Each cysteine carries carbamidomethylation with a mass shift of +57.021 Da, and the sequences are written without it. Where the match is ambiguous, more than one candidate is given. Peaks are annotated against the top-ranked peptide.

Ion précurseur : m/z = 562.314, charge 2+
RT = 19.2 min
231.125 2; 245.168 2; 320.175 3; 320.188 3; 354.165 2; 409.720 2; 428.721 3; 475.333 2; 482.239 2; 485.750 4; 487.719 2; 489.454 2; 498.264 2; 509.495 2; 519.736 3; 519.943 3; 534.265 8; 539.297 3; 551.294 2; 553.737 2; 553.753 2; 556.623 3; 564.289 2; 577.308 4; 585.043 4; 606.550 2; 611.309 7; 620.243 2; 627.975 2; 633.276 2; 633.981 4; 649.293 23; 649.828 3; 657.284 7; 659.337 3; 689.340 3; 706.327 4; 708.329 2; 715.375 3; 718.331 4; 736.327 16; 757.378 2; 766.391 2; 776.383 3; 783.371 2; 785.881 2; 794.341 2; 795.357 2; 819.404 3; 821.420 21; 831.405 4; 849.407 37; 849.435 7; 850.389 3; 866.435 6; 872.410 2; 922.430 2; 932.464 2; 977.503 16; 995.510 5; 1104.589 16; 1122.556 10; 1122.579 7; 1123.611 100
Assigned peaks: [(320.175, "b2"), (534.265, "b4"), (649.293, "b5"), (736.327, "b6"), (849.407, "b7"), (977.503, "b8"), (831.405, "b7-H2O"), (708.329, "a6"), (1123.611, "prec")]
Candidate: YRVDDSLKK
Estimated confidence: 98%
Molecular formula: C49H82N14O16
Calculated monoisotopic mass: 1122.6033 Da
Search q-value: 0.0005
Protein match: ribonucleoside-diphosphate reductase (D1631_06780, A0A3M7LAS4)
Residues: 263-271
Protein's organism: Chryseobacterium nematophagum
Order not shown by the fragments: Y1-R2, V3-D4

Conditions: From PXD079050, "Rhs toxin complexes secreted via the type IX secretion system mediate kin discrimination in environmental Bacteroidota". Organism(s): Chryseobacterium nematophagum. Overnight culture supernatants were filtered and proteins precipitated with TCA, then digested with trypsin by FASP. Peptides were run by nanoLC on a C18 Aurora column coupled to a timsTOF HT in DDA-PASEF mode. Conditions of this sample: material: culture supernatant (secreted proteins); time: overnight culture; extract: TCA precipitation. Enzyme used for proteolysis: trypsin. Spectra were acquired on timsTOF HT.